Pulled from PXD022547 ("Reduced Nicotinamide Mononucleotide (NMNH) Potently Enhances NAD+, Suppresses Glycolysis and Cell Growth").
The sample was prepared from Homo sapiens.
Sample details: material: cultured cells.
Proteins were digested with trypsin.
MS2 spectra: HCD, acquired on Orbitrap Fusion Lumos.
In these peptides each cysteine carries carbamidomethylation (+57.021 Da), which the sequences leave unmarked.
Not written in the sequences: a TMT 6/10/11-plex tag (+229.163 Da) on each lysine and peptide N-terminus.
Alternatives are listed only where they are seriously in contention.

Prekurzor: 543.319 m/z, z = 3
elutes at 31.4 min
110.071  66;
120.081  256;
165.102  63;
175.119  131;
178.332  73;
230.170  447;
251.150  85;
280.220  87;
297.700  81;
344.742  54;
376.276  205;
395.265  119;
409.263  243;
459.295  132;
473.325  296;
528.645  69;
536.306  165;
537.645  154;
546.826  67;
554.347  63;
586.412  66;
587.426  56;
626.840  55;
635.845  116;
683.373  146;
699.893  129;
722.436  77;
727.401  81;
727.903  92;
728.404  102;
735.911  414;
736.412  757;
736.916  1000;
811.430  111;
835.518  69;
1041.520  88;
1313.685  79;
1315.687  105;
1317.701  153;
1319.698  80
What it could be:
#1 KTEQFCK | very strong, 99%
Modified residues: only the fixed ones
Formula: C64[13C]12H125N14[15N]3O19S
Theoretical neutral mass: 1626.9372 Da
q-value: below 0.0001
Protein: Carnitine O-palmitoyltransferase 2, mitochondrial (CPT2, P23786)
Species: Homo sapiens
Neutral mass: 1626.935 Da
Annotated peaks: 230.17 = cleaved tag, 120.08 = imm(F), 409.26 = b(3)++, 376.28 = y(1), 536.31 = y(2), 537.65 = precursor-NH3+++, 683.37 = y(3), 811.43 = y(4), 1041.52 = y(6), 546.83 = b(5)++, 587.43 = b(1), 626.84 = b(6)++, 344.74 = b(2)++